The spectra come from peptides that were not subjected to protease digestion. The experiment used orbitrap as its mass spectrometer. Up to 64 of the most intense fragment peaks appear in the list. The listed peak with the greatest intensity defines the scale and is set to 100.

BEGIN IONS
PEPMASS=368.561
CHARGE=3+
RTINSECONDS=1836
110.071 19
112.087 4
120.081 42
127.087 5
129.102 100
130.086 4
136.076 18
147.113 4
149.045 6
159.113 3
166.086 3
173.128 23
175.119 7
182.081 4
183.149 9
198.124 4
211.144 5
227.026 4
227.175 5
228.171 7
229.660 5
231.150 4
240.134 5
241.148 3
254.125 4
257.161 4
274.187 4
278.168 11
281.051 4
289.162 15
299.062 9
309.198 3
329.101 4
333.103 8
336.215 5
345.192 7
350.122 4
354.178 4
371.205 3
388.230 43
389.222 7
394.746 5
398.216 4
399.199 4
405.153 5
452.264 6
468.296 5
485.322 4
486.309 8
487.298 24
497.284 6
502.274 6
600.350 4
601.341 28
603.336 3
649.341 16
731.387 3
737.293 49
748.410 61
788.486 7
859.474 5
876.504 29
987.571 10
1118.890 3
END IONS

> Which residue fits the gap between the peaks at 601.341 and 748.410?
Gap 147.069: phenylalanine (F), residue mass 147.068.

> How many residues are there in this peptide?
Length: 9 residues.

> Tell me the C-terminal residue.
Valine (V).

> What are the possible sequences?
KVKFNVNRV [0.99]

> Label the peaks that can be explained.
- 112.087: R-NH3 immonium
- 120.081: F immonium
- 211.144: b2-NH3
- 228.171: b2
- 257.161: y2-NH3
- 274.187: y2
- 371.205: y3-NH3
- 388.230: y3
- 485.322: b4-H2O
- 486.309: b4-NH3
- 487.298: y4
- 600.350: b5-NH3
- 601.341: y5
- 731.387: y6-NH3
- 748.410: y6
- 859.474: y7-NH3
- 876.504: y7

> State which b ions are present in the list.
b2.

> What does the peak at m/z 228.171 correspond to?
m/z 228.171 is due to b2, that is, the first 2 residues (KV), charge 1+.

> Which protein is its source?
Nucleolar protein 56 (NOP56, O00567), residues 156 to 164.